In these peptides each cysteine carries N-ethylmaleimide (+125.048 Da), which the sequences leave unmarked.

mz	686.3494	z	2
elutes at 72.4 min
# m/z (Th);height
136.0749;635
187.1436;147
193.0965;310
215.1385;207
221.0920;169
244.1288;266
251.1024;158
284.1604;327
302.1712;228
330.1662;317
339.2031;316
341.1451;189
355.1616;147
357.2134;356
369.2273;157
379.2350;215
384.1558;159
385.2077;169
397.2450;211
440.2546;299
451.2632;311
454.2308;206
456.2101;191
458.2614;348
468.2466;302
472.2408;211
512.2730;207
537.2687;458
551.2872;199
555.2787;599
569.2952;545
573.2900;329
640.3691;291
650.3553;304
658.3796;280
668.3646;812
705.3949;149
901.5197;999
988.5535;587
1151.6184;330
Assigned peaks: 901.52 -> y8, 136.07 -> imm Y, 988.55 -> y9, 1151.62 -> y10, 284.16 -> internal SPV, 451.26 -> y8(2+), 193.10 -> a2, 385.21 -> internal SPVT, 221.09 -> b2, 384.16 -> b3, 705.39 -> y6
Candidate: GYYSPVTWLASK
Conf.: probable
Chemical formula: C66H94N14O18
Calculated monoisotopic mass: 1370.6871 Da
Mass error: -2.0 ppm
Intensity explained: 33%
Precursor neutral mass: 1370.684 Da
Order taken from the database: G1-Y2, P5-V6, T7-K12

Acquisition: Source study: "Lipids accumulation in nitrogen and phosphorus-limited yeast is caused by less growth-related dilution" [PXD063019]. Species listed for the study: Yarrowia lipolytica and Rhodotorula toruloides. Recorded for this sample: strain: IFO0880; material: cells; method: label-free data-dependent acquisition, Orbitrap Fusion Lumos. Proteolytic enzyme: trypsin. The technique used to fragment the peptides was HCD.